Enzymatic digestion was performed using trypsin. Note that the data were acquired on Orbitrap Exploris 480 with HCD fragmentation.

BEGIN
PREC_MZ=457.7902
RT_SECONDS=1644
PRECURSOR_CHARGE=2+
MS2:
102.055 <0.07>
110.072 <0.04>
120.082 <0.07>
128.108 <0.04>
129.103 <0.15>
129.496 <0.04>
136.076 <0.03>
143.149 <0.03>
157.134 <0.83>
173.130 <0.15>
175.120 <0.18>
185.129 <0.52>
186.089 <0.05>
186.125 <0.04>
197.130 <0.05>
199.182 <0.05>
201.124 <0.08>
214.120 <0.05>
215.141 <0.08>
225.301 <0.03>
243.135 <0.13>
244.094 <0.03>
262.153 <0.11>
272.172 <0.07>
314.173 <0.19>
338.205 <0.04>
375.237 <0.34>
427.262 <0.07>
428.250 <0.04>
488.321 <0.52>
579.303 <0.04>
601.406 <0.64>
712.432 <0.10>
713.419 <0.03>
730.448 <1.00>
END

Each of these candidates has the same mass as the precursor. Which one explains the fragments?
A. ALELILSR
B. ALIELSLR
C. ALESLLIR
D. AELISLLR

Choose A, ALELILSR. b and y ions matched to peaks: 9 for A, 6 for B, 5 for C and 5 for D.

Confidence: 0.99
Interpreted peaks: [(102.055, "imm E"), (157.134, "a2+"), (173.130, "int(LS-CO)"), (175.120, "y1+"), (185.129, "b2+"), (201.124, "int(LS)"), (215.141, "int(LE-CO)"), (243.135, "int(LE)"), (262.153, "y2+"), (314.173, "b3+"), (375.237, "y3+"), (427.262, "b4+"), (488.321, "y4+"), (601.406, "y5+"), (712.432, "y6-H2O+"), (713.419, "y6-NH3+"), (730.448, "y6+")]